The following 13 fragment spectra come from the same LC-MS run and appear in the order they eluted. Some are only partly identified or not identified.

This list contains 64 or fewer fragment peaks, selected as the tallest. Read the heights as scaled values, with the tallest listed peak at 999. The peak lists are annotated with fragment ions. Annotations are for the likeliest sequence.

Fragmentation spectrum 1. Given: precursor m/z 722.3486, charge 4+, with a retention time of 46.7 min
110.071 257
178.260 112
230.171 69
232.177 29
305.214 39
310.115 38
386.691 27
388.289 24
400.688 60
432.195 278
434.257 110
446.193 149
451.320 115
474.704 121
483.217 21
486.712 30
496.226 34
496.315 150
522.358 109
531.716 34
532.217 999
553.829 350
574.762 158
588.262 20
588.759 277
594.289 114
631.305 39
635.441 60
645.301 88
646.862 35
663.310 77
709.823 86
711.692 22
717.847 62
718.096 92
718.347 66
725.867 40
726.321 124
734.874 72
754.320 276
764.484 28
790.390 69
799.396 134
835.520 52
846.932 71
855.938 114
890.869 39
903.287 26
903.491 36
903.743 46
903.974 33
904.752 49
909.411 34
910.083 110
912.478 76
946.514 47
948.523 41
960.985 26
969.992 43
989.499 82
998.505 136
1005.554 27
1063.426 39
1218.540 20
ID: unassigned

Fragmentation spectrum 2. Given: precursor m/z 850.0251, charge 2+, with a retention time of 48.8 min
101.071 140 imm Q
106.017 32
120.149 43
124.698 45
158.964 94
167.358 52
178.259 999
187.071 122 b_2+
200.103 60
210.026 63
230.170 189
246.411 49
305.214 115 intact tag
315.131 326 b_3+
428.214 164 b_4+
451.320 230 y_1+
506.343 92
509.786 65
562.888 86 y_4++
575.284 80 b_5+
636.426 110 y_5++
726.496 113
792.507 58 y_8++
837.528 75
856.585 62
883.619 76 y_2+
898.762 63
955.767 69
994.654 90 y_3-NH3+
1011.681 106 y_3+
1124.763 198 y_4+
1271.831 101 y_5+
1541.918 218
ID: DAQLFIQK[TMTpro]K[TMTpro] [confident]

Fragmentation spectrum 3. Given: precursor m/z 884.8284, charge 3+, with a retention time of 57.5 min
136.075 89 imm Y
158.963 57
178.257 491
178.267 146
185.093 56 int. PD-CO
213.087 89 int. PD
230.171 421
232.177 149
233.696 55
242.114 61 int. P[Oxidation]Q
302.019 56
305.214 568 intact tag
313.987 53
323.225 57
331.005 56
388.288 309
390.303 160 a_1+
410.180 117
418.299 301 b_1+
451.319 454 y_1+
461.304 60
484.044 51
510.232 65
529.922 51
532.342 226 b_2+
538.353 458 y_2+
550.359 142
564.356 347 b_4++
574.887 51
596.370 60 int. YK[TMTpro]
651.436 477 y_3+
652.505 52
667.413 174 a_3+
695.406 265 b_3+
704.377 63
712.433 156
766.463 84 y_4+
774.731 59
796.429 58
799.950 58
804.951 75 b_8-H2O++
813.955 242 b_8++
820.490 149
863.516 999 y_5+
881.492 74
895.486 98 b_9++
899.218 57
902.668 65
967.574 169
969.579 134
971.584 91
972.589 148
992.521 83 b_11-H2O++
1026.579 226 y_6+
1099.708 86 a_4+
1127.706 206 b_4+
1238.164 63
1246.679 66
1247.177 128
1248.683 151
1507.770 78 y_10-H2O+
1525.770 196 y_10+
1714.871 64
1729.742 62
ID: [TMTpro]-LNYK[TMTpro]P[Oxidation]QEEYPDLSK[TMTpro] [likely]

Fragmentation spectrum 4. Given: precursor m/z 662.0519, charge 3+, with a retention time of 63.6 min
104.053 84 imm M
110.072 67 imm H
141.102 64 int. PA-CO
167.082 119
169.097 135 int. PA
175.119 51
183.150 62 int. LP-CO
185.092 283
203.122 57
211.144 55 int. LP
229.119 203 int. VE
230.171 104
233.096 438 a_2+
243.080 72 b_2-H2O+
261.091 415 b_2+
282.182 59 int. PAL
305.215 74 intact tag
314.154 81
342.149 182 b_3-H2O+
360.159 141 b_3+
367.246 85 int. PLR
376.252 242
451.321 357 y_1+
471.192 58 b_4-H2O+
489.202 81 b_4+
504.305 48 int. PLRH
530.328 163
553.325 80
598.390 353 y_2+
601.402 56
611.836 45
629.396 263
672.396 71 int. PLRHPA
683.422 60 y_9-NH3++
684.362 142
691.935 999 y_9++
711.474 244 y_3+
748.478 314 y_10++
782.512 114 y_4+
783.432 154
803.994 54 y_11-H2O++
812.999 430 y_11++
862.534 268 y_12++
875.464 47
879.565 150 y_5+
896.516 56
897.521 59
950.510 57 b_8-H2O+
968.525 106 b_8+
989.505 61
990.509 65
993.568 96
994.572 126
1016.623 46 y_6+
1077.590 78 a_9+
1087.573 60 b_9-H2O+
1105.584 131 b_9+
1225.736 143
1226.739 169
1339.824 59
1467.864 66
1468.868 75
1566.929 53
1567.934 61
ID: EMVELPLRHPALFK[TMTpro] [confident]

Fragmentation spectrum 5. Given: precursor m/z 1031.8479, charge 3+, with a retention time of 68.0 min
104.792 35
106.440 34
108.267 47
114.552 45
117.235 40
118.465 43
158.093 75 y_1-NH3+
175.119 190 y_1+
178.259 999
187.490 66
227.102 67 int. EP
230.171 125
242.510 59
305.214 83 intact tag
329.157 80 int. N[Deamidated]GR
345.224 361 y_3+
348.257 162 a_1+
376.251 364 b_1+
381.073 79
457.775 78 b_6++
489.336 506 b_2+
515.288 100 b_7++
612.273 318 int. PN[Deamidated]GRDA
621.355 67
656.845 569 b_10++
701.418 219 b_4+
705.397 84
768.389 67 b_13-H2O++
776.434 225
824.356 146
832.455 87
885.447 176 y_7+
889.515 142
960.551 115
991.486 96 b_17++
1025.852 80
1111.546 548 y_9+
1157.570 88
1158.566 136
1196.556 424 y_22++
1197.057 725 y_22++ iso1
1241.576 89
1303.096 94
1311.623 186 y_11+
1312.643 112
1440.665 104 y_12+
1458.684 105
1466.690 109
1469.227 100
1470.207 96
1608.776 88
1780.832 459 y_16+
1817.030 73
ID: [TMTpro]-ALPN[Deamidated]GRDAPDGPSVEAEPEYTFEGLR isolated at M+1 [probable]

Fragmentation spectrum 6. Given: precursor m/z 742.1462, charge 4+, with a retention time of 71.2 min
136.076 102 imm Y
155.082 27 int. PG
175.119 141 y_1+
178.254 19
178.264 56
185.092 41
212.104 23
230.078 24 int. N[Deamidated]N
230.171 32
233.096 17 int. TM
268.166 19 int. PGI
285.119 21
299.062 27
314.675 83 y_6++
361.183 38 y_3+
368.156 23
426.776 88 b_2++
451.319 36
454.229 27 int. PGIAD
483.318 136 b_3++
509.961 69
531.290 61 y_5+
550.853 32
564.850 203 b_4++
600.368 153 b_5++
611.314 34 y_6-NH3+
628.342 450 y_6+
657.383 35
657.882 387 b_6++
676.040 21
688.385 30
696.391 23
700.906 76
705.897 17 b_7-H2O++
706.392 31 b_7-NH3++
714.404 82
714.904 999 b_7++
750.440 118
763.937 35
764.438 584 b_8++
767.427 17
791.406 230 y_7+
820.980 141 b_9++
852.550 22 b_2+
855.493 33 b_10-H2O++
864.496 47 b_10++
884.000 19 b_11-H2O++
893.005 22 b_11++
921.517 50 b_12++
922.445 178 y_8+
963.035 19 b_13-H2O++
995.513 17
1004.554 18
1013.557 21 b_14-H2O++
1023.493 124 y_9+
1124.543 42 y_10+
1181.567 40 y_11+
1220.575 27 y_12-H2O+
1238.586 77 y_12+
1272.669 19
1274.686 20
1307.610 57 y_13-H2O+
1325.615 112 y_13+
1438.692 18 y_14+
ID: [TMTpro]-K[TMTpro]DLYAN[Deamidated]NVLSGGTTMYPGIADR [probable] / [TMTpro]-K[TMTpro]DLYANN[Deamidated]VLSGGTTMYPGIADR [unlikely]

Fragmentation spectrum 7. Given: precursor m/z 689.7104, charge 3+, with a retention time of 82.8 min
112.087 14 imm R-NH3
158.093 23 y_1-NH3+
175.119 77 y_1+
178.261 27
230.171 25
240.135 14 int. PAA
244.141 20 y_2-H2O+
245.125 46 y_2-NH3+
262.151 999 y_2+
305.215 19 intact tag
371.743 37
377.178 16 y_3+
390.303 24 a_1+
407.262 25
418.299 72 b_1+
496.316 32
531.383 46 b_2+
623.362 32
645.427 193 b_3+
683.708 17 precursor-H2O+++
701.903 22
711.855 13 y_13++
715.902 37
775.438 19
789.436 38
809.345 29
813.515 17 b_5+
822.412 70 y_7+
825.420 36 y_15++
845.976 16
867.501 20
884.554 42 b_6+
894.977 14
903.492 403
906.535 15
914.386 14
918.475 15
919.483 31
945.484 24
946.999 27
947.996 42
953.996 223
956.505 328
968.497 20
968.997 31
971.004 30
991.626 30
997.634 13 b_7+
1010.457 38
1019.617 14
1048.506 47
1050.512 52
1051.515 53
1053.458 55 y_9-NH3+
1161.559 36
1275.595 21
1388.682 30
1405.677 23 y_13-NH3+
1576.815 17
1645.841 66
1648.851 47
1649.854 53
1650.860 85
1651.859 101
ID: [TMTpro]-ILNPAAIPEGQFIDSR with a sodium ion in place of a proton (+21.982 Da); the site is not settled [probable]

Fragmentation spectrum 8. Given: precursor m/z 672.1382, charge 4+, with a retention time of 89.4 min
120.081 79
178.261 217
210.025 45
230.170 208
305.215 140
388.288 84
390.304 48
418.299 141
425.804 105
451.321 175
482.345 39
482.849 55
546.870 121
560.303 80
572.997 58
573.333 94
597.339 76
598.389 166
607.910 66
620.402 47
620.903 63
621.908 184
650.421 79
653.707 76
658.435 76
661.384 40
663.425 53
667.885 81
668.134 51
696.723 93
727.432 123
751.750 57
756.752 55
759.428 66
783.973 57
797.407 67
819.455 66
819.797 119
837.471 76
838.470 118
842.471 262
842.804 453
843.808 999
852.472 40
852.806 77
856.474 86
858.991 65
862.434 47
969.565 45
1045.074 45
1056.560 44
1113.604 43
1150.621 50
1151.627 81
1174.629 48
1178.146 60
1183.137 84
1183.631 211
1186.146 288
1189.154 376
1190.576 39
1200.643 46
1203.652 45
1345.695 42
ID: no peptide assigned

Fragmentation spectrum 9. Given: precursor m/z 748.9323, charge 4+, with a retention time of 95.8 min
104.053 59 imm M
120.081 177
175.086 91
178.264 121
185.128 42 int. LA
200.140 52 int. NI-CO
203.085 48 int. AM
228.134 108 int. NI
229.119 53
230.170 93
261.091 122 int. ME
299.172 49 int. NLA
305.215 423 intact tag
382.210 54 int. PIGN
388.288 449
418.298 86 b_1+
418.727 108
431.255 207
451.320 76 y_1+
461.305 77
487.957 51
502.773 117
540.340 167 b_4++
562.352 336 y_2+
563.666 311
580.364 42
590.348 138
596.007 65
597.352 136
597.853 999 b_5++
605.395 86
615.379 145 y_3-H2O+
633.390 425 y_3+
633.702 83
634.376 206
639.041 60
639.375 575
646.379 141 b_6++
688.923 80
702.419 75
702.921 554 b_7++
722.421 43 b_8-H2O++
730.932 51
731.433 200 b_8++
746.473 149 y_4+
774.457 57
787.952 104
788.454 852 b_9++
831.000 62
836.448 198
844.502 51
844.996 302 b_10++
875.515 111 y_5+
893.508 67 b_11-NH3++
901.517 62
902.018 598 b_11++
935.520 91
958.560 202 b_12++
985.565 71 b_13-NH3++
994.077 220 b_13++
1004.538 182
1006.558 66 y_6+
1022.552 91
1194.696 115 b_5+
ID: [TMTpro]-LNK[TMTpro]DDPIGNINLAMEIAE[Dehydrated]K[TMTpro] [probable]

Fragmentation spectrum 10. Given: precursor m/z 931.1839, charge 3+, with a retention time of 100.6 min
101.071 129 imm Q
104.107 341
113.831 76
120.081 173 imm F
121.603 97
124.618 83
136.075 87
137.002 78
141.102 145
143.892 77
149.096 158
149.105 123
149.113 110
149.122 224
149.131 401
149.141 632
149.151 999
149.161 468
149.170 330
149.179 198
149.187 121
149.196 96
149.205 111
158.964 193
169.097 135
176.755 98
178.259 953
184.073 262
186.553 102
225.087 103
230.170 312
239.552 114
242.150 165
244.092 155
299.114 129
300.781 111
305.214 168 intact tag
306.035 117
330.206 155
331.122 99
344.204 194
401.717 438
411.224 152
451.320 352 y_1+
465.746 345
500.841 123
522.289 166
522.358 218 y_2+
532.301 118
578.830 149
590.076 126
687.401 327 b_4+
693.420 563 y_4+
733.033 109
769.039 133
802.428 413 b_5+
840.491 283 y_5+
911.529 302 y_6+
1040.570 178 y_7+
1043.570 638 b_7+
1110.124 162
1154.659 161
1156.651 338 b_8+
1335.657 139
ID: [TMTpro]-GT[Dehydrated]LEDQIISANPLLEAFGNAK[TMTpro] [possible] / [TMTpro]-GTLE[Dehydrated]DQIISANPLLEAFGNAK[TMTpro] [unlikely]

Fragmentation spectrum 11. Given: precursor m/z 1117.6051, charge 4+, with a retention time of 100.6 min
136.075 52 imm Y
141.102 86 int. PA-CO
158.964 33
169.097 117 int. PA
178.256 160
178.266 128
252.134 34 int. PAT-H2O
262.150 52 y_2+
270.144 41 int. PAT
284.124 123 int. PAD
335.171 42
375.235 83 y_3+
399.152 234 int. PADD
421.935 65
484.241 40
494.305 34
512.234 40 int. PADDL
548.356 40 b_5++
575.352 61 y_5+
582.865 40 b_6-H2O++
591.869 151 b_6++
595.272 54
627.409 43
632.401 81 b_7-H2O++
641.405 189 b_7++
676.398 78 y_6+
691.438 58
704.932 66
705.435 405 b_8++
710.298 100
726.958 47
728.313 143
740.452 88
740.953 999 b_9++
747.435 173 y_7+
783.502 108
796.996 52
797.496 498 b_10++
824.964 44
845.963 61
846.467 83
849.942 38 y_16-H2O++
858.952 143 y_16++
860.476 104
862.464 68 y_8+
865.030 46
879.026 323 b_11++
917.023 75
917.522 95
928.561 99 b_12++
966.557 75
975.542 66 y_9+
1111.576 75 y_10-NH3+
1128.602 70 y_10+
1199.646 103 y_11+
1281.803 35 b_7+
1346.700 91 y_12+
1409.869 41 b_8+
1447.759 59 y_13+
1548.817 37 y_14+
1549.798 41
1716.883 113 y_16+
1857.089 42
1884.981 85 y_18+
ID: [TMTpro]-K[TMTpro]GSITSVQAIYVPADDLTDPAPATTFAH[Oxidation]LDATTVLSR [probable]

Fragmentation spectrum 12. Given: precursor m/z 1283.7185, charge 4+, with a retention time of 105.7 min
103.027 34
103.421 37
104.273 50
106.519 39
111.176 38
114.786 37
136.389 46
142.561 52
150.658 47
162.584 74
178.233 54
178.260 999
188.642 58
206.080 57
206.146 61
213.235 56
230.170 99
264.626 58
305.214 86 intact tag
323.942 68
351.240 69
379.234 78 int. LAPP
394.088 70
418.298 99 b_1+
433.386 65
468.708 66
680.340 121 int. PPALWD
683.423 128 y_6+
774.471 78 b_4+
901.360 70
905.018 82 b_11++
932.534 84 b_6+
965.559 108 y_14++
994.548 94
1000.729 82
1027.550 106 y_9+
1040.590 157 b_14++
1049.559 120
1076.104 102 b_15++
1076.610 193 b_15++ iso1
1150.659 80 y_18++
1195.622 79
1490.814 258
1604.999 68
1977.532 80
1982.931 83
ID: [TMTpro]-INELTGIK[TMTpro]ESDTGLAPPALWDLAADK[TMTpro]QTLQSEQPLQVAR isolated at M+2 [probable]

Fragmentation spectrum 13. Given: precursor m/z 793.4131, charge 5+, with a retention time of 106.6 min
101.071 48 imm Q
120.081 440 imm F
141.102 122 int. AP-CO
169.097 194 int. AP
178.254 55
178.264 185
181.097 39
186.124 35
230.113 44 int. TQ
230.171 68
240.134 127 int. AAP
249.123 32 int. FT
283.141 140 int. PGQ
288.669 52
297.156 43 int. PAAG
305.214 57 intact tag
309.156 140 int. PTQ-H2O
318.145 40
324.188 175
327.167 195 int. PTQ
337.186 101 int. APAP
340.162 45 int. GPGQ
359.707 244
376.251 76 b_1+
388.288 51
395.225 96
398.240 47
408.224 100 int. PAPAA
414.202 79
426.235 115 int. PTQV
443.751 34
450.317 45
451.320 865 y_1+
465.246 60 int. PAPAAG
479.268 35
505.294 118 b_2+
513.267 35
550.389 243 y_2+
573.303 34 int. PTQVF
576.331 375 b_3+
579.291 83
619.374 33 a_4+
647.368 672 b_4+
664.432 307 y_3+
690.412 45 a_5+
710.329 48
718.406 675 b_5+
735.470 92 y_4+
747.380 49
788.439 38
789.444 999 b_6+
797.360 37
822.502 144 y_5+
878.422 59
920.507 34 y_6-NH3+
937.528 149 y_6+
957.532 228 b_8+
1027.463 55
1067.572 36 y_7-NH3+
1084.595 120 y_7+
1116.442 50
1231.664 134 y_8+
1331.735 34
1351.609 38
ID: [TMTpro]-AEAAAAPAPAAGPGQMSFTFASPTQVFFDSANVK[TMTpro] [probable]

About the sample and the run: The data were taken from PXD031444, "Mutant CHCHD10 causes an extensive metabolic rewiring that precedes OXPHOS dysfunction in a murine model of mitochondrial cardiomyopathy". Species of origin: Mus musculus. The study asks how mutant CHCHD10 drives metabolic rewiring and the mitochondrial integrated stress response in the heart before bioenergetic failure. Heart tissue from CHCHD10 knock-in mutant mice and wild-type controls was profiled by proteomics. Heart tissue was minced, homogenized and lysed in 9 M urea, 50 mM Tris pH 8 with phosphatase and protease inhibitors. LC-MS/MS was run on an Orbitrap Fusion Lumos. Sample conditions: material: heart. Digestion enzyme: trypsin. Spectra were acquired by HCD fragmentation; the instrument was Orbitrap Fusion Lumos.